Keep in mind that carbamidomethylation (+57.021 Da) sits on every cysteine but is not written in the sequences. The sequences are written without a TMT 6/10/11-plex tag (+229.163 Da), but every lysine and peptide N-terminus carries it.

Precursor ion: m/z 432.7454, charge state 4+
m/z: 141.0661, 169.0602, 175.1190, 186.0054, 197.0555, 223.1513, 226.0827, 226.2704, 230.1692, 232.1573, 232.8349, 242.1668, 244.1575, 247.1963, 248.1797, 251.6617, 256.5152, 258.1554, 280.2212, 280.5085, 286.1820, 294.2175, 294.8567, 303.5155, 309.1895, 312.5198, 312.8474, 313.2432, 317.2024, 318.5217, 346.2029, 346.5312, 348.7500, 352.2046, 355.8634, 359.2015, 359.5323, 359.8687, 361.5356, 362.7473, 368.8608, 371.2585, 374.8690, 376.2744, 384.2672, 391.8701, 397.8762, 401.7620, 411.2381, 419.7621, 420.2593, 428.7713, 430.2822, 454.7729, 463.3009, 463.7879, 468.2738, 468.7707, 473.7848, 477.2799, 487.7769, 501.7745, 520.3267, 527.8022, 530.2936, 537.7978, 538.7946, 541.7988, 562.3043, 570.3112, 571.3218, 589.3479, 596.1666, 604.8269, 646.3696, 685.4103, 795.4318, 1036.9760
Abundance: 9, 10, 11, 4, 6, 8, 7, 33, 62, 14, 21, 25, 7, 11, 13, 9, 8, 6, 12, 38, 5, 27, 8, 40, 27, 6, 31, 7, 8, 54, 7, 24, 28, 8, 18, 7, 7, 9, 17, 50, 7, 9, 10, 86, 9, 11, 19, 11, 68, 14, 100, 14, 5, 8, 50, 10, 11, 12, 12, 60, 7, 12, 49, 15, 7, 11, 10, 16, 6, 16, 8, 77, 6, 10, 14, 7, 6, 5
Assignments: [(223.1513, "y2-H2O^2"), (230.1692, "tag ion"), (232.1573, "y2^2"), (242.1668, "b2^3"), (251.6617, "y3-H2O^2"), (280.5085, "b3^3"), (294.2175, "b1^2"), (318.5217, "b4^3"), (361.5356, "b5^3"), (362.7473, "b2^2"), (376.2744, "y1"), (420.2593, "b3^2"), (463.3009, "y2"), (468.2738, "b4-H2O^2"), (468.7707, "b4-NH3^2"), (477.2799, "b4^2"), (520.3267, "y3"), (541.7988, "b5^2"), (570.3112, "b6^2"), (589.3479, "y4"), (604.8269, "b7^2"), (646.3696, "y5")]
Interpretation: KHDNEGS[-18.0106]GSK - 0.90
Modifications: dehydration on S7 | Theoretical neutral mass: 1726.9571 Da | Bond coverage: 9 of 9 | From protein: X-ray repair cross-complementing protein 6 (XRCC6, P12956) | Organism: Homo sapiens | Neutral mass: 1726.952 Da | Residues the ladder does not order: none

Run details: Taxonomy: Homo sapiens. The sample: strain: SaOS-2; material: osteosarcoma cells; tmt mix: MST4 overexpression and empty vector control, three replicates each. Proteins were subjected to digestion with trypsin. Which instrument and fragmentation? Orbitrap Fusion and HCD.